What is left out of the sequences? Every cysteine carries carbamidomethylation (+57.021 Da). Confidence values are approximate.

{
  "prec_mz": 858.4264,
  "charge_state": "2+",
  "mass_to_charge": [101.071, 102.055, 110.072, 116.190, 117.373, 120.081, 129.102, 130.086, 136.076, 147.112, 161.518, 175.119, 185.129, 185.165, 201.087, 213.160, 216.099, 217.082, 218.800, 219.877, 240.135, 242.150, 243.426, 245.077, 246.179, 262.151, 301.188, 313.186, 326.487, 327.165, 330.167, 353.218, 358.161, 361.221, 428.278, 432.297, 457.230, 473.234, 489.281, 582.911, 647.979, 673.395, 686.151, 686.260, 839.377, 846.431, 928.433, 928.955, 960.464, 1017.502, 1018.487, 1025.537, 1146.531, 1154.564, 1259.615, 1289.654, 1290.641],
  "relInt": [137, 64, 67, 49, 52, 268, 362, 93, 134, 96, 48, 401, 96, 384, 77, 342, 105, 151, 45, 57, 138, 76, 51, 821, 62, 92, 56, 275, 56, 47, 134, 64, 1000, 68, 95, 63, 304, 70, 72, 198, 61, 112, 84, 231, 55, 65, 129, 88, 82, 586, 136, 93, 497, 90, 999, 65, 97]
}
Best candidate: DELVLEGNDLEQVSR
Estimated probability: 99%
Modified residues: none
Formula: C71H118N20O29
Theoretical neutral mass: 1714.8374 Da
Precursor error: +0.5 ppm
Intensity explained: 61%
Peak annotations: 175.119 is y1 +R; 262.151 is y2 +S; 361.221 is y3 +V; 489.281 is y4 +Q; 846.431 is y7 +DLE; 960.464 is y8 +N; 1017.502 is y9 +G; 1146.531 is y10 +E; 1259.615 is y11 +L; 245.077 is b2 +DE; 358.161 is b3 +L; 457.230 is b4 +V; 217.082 is a2; 330.167 is a3; 185.165 is int(LV-CO); 213.160 is int(LV); 101.071 is imm. Q; 102.055 is imm. E

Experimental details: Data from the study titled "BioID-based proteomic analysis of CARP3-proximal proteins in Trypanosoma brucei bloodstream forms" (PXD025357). Taxonomy: Trypanosoma brucei. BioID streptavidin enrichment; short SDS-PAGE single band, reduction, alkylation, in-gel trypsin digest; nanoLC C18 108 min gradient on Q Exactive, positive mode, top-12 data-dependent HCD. The sample: material: cells; time: bloodstream form. Digest: trypsin. Instrument: Q Exactive. Note that fragments of known charge are reported as if singly charged.